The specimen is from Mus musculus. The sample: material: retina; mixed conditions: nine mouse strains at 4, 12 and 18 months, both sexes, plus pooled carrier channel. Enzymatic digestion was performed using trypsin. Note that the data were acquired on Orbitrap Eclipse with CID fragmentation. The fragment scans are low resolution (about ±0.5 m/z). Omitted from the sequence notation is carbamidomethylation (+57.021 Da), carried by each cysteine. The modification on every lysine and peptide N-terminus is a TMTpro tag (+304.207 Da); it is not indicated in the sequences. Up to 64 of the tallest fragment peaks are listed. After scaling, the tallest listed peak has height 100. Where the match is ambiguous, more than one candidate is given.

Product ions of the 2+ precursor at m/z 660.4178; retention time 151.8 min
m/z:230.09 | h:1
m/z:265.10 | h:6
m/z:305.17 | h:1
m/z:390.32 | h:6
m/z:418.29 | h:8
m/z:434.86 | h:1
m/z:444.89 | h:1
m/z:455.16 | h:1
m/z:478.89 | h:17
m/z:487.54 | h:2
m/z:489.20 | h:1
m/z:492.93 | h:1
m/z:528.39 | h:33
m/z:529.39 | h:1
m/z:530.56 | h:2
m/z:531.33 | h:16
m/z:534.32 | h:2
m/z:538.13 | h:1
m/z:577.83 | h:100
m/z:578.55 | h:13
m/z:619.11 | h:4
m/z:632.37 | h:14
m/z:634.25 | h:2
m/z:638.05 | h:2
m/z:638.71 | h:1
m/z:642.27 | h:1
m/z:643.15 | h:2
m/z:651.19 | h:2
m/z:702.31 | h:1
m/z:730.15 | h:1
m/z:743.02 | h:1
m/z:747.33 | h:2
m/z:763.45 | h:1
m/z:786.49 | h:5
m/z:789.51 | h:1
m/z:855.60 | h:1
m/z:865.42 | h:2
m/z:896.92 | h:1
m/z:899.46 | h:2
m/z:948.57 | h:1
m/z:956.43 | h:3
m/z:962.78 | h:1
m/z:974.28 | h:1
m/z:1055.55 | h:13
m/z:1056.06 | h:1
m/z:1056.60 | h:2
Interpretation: LLSPALGVVF - 99%
PTMs: only the fixed ones | Elemental formula: C58[13C]7H107N11[15N]2O15 | Monoisotopic mass: 1318.8185 Da | Mass error: +1.9 ppm | Explained intensity: 22% | Bonds covered: 6 of 9 | Protein: Microtubule-associated protein 1S (Map1s, Q8C052) | Position in protein: 322-331 | Precursor neutral mass: 1318.821 Da | Cleavage: one end was not made by the enzyme | Order not shown by the fragments: S3-A5, V9-F10
Ions assigned:
y2	265.10
a1	390.32
b1	418.29
b2	531.33
y5	534.32
b5	786.49
b6	899.46
b7	956.43
b8	1055.55